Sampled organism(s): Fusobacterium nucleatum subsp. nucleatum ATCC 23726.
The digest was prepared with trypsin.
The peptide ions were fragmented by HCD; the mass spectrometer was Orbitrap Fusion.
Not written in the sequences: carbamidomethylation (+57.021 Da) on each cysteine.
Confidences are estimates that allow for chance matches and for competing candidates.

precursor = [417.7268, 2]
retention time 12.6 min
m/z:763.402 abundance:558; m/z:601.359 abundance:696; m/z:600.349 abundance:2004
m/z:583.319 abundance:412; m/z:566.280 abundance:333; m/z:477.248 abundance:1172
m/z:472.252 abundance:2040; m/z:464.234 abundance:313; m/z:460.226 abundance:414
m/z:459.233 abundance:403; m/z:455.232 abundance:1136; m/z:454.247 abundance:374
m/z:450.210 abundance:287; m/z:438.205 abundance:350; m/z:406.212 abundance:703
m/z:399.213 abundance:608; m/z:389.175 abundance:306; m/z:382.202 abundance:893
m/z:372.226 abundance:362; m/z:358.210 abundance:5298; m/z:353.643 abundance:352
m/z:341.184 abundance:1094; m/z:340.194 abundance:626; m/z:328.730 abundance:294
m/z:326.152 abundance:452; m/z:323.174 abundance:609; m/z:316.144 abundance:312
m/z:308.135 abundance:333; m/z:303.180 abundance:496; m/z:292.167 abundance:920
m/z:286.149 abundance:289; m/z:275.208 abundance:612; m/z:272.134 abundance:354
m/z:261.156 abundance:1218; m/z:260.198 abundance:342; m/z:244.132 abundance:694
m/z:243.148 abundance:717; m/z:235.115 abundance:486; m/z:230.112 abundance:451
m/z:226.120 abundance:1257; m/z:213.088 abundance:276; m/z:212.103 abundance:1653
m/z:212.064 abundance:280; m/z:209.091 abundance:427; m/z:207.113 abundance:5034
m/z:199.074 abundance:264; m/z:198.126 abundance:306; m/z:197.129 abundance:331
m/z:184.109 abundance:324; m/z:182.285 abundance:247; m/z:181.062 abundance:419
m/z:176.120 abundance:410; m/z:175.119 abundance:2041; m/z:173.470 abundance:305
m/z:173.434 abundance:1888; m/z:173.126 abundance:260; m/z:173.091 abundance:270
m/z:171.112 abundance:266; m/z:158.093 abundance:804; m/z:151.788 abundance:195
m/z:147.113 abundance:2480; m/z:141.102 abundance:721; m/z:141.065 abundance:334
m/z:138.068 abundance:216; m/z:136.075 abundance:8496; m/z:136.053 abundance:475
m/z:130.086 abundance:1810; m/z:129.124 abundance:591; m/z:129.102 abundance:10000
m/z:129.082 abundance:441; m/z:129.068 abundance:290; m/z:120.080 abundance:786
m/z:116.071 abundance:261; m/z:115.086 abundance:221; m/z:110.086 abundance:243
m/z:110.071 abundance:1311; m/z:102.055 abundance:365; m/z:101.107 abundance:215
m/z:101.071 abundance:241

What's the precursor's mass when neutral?
833.439 Da [(m/z − 1.00728) × 2].

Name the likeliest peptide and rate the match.
AYKNPNK
Match confidence: very high

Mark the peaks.
101.107 [imm. K] | 129.102 [y1-H2O] | 130.086 [y1-NH3] | 136.075 [imm. Y] | 147.113 [y1] | 184.109 [internal NP-CO] | 207.113 [a2] | 212.103 [internal NP] | 243.148 [y2-H2O] | 244.132 [y2-NH3] | 261.156 [y2] | 292.167 [y5-NH3²⁺] | 341.184 [y3-NH3] | 358.210 [y3] | 382.202 [y6²⁺] | 406.212 [internal YKN] | 455.232 [y4-NH3] | 459.233 [b4-H2O] | 460.226 [b4-NH3] | 472.252 [y4] | 477.248 [b4] | 583.319 [y5-NH3] | 600.349 [y5] | 763.402 [y6]

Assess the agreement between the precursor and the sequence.
Referenced to the computed m/z of 417.7271, the error is -0.6 ppm.

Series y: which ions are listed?
y1, y2, y3, y4, y5 and y6.

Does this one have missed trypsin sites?
1 altogether: after K3.